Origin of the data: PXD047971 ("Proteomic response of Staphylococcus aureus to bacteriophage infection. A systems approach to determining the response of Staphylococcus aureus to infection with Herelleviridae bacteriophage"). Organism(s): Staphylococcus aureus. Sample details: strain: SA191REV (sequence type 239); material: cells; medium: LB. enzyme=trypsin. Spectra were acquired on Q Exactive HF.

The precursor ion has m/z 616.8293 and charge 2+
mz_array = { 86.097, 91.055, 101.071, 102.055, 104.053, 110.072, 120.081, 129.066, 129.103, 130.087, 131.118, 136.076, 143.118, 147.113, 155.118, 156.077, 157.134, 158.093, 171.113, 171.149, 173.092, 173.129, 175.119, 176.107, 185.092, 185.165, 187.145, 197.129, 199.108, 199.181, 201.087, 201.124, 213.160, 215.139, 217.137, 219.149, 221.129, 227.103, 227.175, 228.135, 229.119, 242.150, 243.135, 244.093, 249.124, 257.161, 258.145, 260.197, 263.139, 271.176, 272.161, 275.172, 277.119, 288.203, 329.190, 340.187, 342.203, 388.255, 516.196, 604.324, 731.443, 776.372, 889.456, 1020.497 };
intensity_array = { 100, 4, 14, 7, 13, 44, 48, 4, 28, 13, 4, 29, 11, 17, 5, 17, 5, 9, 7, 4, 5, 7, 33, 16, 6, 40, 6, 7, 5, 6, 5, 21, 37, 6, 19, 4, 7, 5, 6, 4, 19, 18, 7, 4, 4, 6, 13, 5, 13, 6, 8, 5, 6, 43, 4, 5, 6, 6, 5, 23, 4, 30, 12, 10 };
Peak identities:
m/z 175.119: y1
m/z 288.203: y2
m/z 604.324: y6
m/z 776.372: y8
m/z 889.456: y9
m/z 1020.497: y10
m/z 213.160: b2
m/z 158.093: y1-NH3
m/z 271.176: y2-NH3
m/z 185.165: a2
m/z 101.071: int. AG-CO
m/z 129.066: int. AG
m/z 143.118: int. IG-CO
m/z 171.113: int. IG
m/z 242.150: int. AGI
m/z 86.097: L/I immonium
m/z 104.053: M immonium
Sequence: LVMIGN[+0.9840]GMAGIR - 98%
Error: +1.9 ppm
Intensity explained: 46%
Bond coverage: 6 of 11
Measured neutral mass: 1231.644 Da